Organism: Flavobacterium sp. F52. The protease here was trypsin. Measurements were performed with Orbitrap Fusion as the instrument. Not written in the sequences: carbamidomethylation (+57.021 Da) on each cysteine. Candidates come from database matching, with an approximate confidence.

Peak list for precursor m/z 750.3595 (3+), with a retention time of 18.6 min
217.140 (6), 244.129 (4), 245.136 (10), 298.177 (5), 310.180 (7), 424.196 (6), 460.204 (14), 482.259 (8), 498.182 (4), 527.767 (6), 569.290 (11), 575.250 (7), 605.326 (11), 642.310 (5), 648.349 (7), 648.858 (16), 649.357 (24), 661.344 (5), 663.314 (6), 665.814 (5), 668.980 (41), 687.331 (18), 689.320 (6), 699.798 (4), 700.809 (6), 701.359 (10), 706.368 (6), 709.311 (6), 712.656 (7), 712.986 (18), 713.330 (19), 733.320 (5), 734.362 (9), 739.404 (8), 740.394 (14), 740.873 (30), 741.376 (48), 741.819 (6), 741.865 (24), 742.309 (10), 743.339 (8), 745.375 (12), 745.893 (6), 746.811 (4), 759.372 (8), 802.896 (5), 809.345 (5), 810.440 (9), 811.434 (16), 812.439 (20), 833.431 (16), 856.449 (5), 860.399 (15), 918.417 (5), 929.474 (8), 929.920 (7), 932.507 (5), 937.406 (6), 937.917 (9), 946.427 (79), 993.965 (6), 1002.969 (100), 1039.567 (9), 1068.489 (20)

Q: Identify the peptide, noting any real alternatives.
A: {"IMIGDDDGKEQDVVESNKEK": "99%"}

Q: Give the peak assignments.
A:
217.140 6 a2
244.129 4 none
245.136 10 b2
298.177 5 none
310.180 7 none
424.196 6 none
460.204 14 none
482.259 8 none
498.182 4 none
527.767 6 none
569.290 11 none
575.250 7 none
605.326 11 y5
642.310 5 none
648.349 7 none
648.858 16 none
649.357 24 none
661.344 5 none
663.314 6 none
665.814 5 none
668.980 41 y18^3
687.331 18 none
689.320 6 none
699.798 4 none
700.809 6 none
701.359 10 none
706.368 6 none
709.311 6 none
712.656 7 none
712.986 18 none
713.330 19 none
733.320 5 none
734.362 9 y6
739.404 8 none
740.394 14 none
740.873 30 none
741.376 48 none
741.819 6 none
741.865 24 none
742.309 10 b7-18
743.339 8 none
745.375 12 y13^2
745.893 6 none
746.811 4 none
759.372 8 none
802.896 5 y14^2
809.345 5 none
810.440 9 none
811.434 16 none
812.439 20 none
833.431 16 y7
856.449 5 none
860.399 15 y15^2
918.417 5 none
929.474 8 none
929.920 7 none
932.507 5 y8
937.406 6 y17-18^2
937.917 9 y17-17^2
946.427 79 y17^2
993.965 6 y18-18^2
1002.969 100 y18^2
1039.567 9 none
1068.489 20 y19^2